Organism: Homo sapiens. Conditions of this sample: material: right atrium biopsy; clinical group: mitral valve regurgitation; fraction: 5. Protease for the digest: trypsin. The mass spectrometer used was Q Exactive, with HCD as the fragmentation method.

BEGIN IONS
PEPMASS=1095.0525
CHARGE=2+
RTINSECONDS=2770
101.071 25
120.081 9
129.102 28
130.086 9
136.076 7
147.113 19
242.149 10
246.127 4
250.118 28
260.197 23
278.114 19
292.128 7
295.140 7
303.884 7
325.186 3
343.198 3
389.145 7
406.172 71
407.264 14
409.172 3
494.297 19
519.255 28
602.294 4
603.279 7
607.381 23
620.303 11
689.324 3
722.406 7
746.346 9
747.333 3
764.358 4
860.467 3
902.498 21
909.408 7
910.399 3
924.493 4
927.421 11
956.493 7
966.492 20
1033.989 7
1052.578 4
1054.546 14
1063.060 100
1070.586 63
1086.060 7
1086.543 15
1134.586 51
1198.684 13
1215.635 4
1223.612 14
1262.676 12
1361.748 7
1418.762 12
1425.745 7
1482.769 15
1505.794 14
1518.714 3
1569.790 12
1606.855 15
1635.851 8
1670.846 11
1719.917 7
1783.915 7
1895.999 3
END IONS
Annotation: 101.071 -> imm Q, 120.081 -> imm F, 129.102 -> y1-18, 130.086 -> y1-17, 136.076 -> imm Y, 147.113 -> y1, 242.149 -> internal QL, 250.118 -> a2, 260.197 -> y2, 278.114 -> b2, 292.128 -> internal YQ, 325.186 -> internal QLT-18, 343.198 -> internal QLT, 389.145 -> b3-17, 406.172 -> b3, 407.264 -> y3, 409.172 -> internal TSGY, 494.297 -> y4, 519.255 -> b4, 602.294 -> b5-18, 603.279 -> b5-17, 607.381 -> y5, 620.303 -> b5, 689.324 -> b6-18, 722.406 -> y6, 746.346 -> b7-18, 747.333 -> b7-17, 764.358 -> b7, 902.498 -> y8-64, 909.408 -> b8-18, 910.399 -> b8-17, 924.493 -> y17-64^2, 927.421 -> b8, 956.493 -> y17^2, 966.492 -> y8, 1070.586 -> y10-64, 1086.543 -> p-17^2, 1134.586 -> y10, 1198.684 -> y11-64, 1223.612 -> b11, 1262.676 -> y11, 1361.748 -> y12-64, 1418.762 -> y13-64, 1425.745 -> y12, 1482.769 -> y13, 1505.794 -> y14-64, 1518.714 -> b14-64, 1569.790 -> y14, 1606.855 -> y15-64, 1670.846 -> y15, 1783.915 -> y16
Shortlist:
* NYQLTSGYKPAPM[+15.9949]DLSFIK (confident, 99%)
Mods: oxidation on M13; Formula: C100H153N23O30S; Calculated mass: 2188.0874 Da; Precursor mass error: +1.4 ppm; Share of listed intensity explained: 81%; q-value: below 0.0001; From protein: Ryanodine receptor 2 (RYR2, Q92736); Location: 969-987